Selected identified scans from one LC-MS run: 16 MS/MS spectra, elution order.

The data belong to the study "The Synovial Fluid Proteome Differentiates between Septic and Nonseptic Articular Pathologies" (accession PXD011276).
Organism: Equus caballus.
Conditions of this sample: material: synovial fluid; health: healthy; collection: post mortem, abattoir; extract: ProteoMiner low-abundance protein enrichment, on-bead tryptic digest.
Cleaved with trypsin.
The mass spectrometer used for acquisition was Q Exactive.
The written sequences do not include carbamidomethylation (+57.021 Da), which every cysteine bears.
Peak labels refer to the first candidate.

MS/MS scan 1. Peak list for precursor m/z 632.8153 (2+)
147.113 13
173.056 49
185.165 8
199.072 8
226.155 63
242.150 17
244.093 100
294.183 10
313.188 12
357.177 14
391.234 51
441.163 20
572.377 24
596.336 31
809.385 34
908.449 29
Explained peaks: 147.113: y1, 173.056: b2, 242.150: int. GAL, 244.093: b3, 357.177: b4, 809.385: y7, 908.449: y8
Plausible peptides:
  DGALVGTTCKDK (prob. 0.90)
From protein: Coronin (CORO7, F7ALQ9)

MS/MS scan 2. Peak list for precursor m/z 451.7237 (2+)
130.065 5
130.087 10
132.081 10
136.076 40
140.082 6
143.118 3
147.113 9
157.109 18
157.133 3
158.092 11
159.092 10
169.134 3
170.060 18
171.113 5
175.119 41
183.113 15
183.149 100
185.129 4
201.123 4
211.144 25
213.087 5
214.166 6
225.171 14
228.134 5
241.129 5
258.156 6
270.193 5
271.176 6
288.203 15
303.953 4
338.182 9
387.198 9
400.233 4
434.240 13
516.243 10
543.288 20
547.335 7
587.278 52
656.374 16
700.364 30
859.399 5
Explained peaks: 157.109: y1-H2O, 158.092: y1-NH3, 175.119: y1, 241.129: b2-NH3, 258.156: b2, 387.198: b3, 516.243: b4
Plausible peptides:
  RTEEPDR (prob. 0.90)

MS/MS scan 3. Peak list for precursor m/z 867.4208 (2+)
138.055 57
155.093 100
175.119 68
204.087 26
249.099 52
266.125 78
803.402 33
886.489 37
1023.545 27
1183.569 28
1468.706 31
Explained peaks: 175.119: y1, 249.099: b2-NH3, 266.125: b2, 886.489: y7, 1023.545: y8, 1183.569: y9, 1468.706: y12
Plausible peptides:
  HQADVCHAYQIVHR (prob. 0.90)
From protein: Legumain (LGMN, F6QSX9)

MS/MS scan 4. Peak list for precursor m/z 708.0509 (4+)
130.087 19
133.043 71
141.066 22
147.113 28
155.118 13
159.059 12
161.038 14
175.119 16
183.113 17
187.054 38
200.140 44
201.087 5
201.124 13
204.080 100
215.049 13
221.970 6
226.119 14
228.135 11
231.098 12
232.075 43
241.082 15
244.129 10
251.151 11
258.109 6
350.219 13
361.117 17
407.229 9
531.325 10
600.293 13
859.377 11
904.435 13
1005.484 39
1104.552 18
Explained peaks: 130.087: y1-NH3, 133.043: a1, 147.113: y1, 183.113: int. VT-H2O, 201.087: int. AE, 201.124: int. VT, 204.080: a2, 231.098: int. TE, 232.075: b2, 244.129: y2-H2O, 361.117: b3, 531.325: y4, 600.293: y15^3+, 904.435: y7, 1005.484: y8, 1104.552: y9
Plausible peptides:
  CAEESCFM[Oxidation]HQADDKVTEEDRLDK (prob. 0.90)
From protein: Complement C3 (C3, A0A9L0RG95)

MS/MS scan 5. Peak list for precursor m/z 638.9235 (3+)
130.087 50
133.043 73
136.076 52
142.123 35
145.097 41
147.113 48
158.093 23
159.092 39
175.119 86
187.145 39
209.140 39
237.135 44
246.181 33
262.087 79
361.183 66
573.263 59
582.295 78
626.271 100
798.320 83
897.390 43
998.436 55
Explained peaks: 133.043: C(cam) immonium, 158.093: y1-NH3, 175.119: y1, 262.087: b2, 626.271: y5, 798.320: y7, 897.390: y8, 998.436: y9
Plausible peptides:
  TCTCDAAHTVGDGFSCR (prob. 0.90)
From protein: Stabilin-1 (STAB1, A0A9L0RZV9)

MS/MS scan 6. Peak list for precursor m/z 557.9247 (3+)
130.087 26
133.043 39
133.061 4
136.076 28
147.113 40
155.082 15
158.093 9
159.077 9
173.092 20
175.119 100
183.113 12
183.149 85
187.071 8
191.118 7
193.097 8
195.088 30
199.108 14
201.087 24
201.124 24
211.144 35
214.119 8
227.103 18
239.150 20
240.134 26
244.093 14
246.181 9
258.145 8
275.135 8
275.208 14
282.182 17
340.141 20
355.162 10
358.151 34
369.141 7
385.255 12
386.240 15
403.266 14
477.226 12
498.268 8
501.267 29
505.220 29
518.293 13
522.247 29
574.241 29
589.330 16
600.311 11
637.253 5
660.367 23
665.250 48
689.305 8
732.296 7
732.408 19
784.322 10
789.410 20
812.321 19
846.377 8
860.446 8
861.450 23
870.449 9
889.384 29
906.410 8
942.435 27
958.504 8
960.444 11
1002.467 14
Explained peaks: 130.087: y1-NH3, 133.043: C(cam) immonium, 136.076: Y immonium, 147.113: y1, 195.088: b2, 275.208: y2, 340.141: b3-H2O, 358.151: b3, 385.255: y3-H2O, 386.240: y3-NH3, 403.266: y3, 477.226: a4, 501.267: y4-NH3, 505.220: b4, 518.293: y4, 589.330: y5, 637.253: a5, 660.367: y6, 665.250: b5, 784.322: a6, 789.410: y7, 812.321: b6, 860.446: y8
Plausible peptides:
  HGYFCFAEAADQKK (prob. 0.99)
From protein: Niban apoptosis regulator 1 (NIBAN1, A0A9L0THA7)

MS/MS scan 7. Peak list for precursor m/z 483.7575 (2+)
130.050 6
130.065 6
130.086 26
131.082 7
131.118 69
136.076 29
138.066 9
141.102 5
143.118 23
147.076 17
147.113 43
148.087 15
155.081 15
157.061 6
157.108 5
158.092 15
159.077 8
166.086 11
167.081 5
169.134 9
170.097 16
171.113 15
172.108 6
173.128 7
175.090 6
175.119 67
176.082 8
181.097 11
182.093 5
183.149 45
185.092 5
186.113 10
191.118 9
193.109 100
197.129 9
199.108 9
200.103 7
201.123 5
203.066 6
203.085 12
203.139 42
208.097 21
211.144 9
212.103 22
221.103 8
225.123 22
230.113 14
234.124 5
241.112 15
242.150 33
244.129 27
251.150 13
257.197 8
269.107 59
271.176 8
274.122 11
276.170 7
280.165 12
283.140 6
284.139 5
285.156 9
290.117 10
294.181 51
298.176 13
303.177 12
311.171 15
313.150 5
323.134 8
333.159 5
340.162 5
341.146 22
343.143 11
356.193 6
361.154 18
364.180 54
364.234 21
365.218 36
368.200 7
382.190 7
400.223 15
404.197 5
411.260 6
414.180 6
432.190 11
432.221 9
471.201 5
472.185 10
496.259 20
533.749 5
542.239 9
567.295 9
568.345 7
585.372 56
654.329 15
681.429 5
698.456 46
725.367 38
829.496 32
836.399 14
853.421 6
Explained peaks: 130.086: y1-NH3, 147.113: y1, 225.123: b2-NH3, 242.150: b2, 276.170: y2-H2O, 294.181: y2, 365.218: y3, 400.223: b4, 496.259: y4, 567.295: y5, 654.329: y6, 725.367: y7, 836.399: y8-NH3, 853.421: y8
Plausible peptides:
  IQASAMAFK (prob. 0.99)
From protein: Transgelin (TAGLN2, F6QXN5)

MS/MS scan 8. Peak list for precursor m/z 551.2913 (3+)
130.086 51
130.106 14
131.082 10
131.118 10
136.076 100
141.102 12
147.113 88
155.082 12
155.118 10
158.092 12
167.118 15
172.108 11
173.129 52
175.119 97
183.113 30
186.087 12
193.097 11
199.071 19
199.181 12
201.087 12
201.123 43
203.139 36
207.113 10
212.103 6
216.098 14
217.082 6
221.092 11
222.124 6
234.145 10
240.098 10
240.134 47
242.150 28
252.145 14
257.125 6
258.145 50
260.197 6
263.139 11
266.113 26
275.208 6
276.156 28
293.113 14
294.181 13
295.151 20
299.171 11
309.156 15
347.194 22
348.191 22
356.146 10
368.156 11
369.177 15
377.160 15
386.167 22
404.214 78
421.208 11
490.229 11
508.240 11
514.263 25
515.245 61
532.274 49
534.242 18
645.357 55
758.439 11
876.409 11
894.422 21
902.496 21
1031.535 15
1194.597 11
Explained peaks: 130.086: y1-NH3, 136.076: Y immonium, 147.113: y1, 158.092: int. QG-CO, 173.129: a2, 183.113: b2-H2O, 186.087: int. QG, 199.071: int. SE-H2O, 201.087: int. AE, 201.123: b2, 217.082: int. SE, 242.150: int. LQ, 257.125: int. QGA, 258.145: y2-H2O, 276.156: y2, 293.113: int. YE, 299.171: int. LQG, 347.194: y3, 386.167: int. QGAE, 404.214: y4, 421.208: int. EKY, 508.240: int. SEKY, 514.263: y5-H2O, 515.245: y5-NH3, 532.274: y5, 645.357: y6, 758.439: y7, 876.409: b8-H2O, 894.422: b8, 902.496: y9, 1031.535: y10, 1194.597: y11
Plausible peptides:
  LSEKYEGSLLQGAEK (prob. 0.99)
From protein: Complement component C6 (C6, A0A5F5PZ48)

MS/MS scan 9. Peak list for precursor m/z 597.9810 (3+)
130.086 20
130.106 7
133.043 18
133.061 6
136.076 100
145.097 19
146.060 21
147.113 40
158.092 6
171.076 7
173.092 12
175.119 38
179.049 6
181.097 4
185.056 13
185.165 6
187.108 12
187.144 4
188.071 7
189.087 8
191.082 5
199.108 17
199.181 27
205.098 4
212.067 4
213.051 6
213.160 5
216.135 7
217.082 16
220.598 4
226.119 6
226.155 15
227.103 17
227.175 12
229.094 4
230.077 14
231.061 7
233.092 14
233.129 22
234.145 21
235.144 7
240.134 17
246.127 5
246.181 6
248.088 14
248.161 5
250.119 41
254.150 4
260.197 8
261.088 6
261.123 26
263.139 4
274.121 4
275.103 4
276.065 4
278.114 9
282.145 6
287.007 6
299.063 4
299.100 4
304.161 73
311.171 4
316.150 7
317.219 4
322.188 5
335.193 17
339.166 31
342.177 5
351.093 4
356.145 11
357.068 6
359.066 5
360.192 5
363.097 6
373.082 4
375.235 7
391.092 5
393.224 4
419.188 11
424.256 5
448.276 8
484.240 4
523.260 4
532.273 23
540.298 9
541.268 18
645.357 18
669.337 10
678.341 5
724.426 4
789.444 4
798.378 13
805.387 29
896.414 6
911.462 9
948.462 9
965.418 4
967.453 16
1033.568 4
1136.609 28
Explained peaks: 145.097: a2, 158.092: y1-NH3, 173.092: b2, 175.119: y1, 393.224: y3, 540.298: y4, 669.337: y5, 798.378: y6, 911.462: y7, 1136.609: y9
Plausible peptides:
  ATPEEKPKLEEFFAR (prob. 0.90)
From protein: Glucose-6-phosphate 1-dehydrogenase (G6PD, F7DMG5)
Another precursor seems to contribute: LIASMTSDSLR [z=2] - 227.175: b2, 375.235: y3, 678.341: y6, 896.414: y8, 967.453: y9

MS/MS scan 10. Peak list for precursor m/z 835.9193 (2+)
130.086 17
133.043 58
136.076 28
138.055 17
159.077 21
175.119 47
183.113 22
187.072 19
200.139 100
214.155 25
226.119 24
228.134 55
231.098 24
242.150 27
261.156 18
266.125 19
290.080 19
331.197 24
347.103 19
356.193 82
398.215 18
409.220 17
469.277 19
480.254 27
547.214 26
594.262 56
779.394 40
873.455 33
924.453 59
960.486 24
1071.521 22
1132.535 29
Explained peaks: 130.086: y1-NH3, 200.139: a2, 228.134: b2, 331.197: y3, 356.193: b3, 469.277: b4, 594.262: int. PGSSHQ, 924.453: y9, 1071.521: y10
Plausible peptides:
  NIQIMFPGSSHQPSK (prob. 0.90)
From protein: Phosphatidylinositol-glycan-specific phospholipase D (GPLD1, A0A3Q2LG05)

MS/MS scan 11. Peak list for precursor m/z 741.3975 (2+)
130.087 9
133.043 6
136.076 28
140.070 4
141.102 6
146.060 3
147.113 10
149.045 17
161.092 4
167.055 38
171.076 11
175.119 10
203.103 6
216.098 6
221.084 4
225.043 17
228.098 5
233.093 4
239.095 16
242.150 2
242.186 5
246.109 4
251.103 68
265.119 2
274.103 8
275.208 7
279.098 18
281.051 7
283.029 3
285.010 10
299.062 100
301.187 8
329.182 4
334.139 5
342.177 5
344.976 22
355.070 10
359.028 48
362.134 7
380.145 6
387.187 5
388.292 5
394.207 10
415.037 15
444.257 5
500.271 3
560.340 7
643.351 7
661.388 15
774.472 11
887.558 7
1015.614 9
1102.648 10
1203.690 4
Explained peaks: 130.087: y1-NH3, 136.076: Y immonium, 147.113: y1, 216.098: int. SGA, 228.098: int. TSG-H2O, 242.150: int. GAL, 246.109: int. TSG, 251.103: a2, 274.103: int. TGD, 275.208: y2, 279.098: b2, 329.182: int. SGAL, 362.134: b3-H2O, 380.145: b3, 387.187: int. LTGD, 388.292: y3, 560.340: y5, 661.388: y6, 774.472: y7, 887.558: y8, 1015.614: y10, 1102.648: y11, 1203.690: y12
Plausible peptides:
  DYTSGALLTGDLKK (prob. 0.99)
From protein: Tryptophan--tRNA ligase, cytoplasmic (WARS1, A0A9L0R368)

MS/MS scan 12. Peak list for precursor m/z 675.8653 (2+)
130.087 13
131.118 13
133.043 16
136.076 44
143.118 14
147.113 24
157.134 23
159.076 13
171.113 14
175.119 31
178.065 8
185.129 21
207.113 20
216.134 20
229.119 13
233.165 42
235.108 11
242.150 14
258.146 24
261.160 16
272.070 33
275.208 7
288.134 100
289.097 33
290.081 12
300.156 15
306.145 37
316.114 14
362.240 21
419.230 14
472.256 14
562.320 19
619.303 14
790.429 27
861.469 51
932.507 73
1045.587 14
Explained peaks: 130.087: y1-NH3, 136.076: Y immonium, 147.113: y1, 261.160: y2, 419.230: y4, 472.256: y5-H2O, 619.303: y6, 861.469: b7, 932.507: b8
Plausible peptides:
  LLTLYQEATGNK (prob. 0.85)
From protein: RAS guanyl-releasing protein 4 (RASGRP4, F6YVT0)

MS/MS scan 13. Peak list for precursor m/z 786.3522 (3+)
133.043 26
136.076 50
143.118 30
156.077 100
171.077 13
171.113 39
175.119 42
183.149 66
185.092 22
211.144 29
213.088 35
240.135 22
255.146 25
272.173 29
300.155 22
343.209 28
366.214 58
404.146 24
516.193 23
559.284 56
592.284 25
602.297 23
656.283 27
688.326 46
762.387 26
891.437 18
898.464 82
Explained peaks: 143.118: a2, 171.113: b2, 175.119: y1, 183.149: int. PL-CO, 185.092: int. DP-CO, 211.144: int. PL, 213.088: int. DP, 255.146: y2-NH3, 272.173: y2, 343.209: y3, 516.193: int. PDSTD, 559.284: y5, 592.284: y11-H2O^2+, 688.326: y6, 898.464: y8
Plausible peptides:
  LGAEDAGSQDPDSTDPLESEAPR (prob. 0.90)
From protein: E3 ubiquitin-protein ligase TRIM47 (TRIM47, F6YJP4)

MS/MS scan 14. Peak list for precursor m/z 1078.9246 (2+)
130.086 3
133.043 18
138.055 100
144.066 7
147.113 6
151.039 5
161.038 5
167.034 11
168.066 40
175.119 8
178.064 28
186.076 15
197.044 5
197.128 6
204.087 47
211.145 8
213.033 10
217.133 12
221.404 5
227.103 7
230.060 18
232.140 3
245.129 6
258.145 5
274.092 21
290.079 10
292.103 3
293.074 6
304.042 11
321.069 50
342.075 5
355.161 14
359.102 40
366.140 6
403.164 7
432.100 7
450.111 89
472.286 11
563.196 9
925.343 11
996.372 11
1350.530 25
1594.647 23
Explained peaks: 130.086: y1-NH3, 133.043: a1, 147.113: y1, 258.145: y2-H2O, 293.074: a2, 321.069: b2, 355.161: int. PEQ, 403.164: int. CEL, 432.100: b3-H2O, 450.111: b3, 563.196: b4, 925.343: y7, 996.372: y8, 1350.530: y11, 1594.647: y13
Plausible peptides:
  CCELPFPEQACCAEEEK (prob. 0.90)
From protein: Extracellular matrix protein 1 (ECM1, F6QYS3)

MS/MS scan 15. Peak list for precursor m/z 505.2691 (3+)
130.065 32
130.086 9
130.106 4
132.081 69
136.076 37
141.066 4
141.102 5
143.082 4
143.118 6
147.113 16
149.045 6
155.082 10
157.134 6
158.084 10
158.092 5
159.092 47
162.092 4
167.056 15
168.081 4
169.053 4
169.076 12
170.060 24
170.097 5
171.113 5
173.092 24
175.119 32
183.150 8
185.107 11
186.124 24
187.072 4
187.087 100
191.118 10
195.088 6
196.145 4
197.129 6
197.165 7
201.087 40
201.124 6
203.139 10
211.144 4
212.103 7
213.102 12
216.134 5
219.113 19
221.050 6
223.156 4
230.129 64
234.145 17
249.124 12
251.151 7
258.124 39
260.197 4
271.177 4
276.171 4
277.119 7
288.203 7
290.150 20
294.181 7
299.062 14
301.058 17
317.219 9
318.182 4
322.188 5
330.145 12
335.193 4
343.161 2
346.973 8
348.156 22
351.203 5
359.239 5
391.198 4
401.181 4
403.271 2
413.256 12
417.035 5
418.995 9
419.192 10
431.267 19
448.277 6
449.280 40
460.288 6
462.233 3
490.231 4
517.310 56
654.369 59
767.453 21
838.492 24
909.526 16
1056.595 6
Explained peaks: 158.092: y1-NH3, 159.092: W immonium, 175.119: y1, 230.129: a2, 258.124: b2, 271.177: y2-NH3, 288.203: y2, 290.150: int. FAA, 322.188: int. ALH, 330.145: int. AEF-H2O, 348.156: int. AEF, 359.239: y3, 419.192: int. AEFA, 460.288: y4, 517.310: y5, 654.369: y6, 767.453: y7, 838.492: y8, 909.526: y9, 1056.595: y10
Plausible peptides:
  AWAEFAALHGTALR (prob. 0.98)
From protein: Tubulin tyrosine ligase like 12 (TTLL12, F6WRP1)

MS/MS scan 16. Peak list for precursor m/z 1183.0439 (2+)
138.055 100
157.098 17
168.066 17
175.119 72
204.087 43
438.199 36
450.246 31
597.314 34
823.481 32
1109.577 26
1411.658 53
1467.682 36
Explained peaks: 175.119: y1, 438.199: int. PPEN, 450.246: y3, 597.314: y4, 823.481: y6, 1109.577: y9, 1467.682: y12
Plausible peptides:
  EMSPPENINDEGNDIIFFQR (prob. 0.90)